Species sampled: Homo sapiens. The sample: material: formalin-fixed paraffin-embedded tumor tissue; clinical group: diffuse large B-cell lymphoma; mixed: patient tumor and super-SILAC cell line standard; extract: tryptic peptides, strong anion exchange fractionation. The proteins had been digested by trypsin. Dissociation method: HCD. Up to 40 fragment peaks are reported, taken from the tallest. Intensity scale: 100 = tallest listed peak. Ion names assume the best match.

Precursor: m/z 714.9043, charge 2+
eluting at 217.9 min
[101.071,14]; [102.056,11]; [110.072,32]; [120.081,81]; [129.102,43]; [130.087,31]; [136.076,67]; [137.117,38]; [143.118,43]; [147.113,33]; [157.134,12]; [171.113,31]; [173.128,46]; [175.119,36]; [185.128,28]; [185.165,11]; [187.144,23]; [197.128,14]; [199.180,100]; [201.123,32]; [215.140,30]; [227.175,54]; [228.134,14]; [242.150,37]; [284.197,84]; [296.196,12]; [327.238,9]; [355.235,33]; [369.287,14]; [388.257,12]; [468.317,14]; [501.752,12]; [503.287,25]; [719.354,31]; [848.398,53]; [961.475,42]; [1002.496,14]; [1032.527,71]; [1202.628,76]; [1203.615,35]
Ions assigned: {"147.113": "y1", "388.257": "y4", "503.287": "y5", "719.354": "y7", "848.398": "y8", "961.475": "y9", "1032.527": "y10", "1202.628": "y12", "227.175": "b2", "284.197": "b3", "468.317": "b5", "129.102": "y1-H2O", "130.087": "y1-NH3", "199.180": "a2", "143.118": "internal-LG-CO", "157.134": "internal-LA-CO", "171.113": "internal-LG", "185.128": "internal-LA", "242.150": "internal-GLA", "355.235": "internal-LGLA", "102.056": "imm. E"}
Proposed peptides:
  ILGLAIESQ(deam)DAGIK	99%
Modifications: deamidation on Q9
Elemental formula: C63H109N15O22
Monoisotopic mass: 1427.7872 Da
Precursor error: +4.8 ppm
Share of listed intensity explained: 62%
Bond coverage: 9 of 13
Species: Homo sapiens
Observed mass: 1427.794 Da
Residues whose order the peaks leave open: S8-Q9, A11-I13